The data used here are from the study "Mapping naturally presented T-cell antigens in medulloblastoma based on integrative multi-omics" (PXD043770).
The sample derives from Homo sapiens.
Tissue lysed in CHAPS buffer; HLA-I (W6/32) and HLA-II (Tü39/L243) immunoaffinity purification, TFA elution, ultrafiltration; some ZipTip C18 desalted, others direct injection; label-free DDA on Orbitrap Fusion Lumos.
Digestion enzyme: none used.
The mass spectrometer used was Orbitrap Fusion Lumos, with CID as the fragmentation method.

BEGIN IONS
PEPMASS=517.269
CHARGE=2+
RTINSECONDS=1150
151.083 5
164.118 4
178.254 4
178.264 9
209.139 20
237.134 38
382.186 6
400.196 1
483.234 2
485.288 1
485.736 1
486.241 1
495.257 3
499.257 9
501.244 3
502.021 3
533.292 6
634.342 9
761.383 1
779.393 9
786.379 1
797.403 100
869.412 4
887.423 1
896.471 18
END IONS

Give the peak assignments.
209.14 a2
237.13 b2
382.19 b3-H2O
400.20 b3
483.23 b4-H2O
501.24 b4
533.29 y5
634.34 y6
779.39 y7-H2O
786.38 b7
797.40 y7
869.41 b8-H2O
887.42 b8
896.47 y8

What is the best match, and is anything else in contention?
#1 HVYTPSTTK (prob. 99%)

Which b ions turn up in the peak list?
b2, b3, b4, b7 and b8.

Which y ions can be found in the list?
y5, y6, y7 and y8.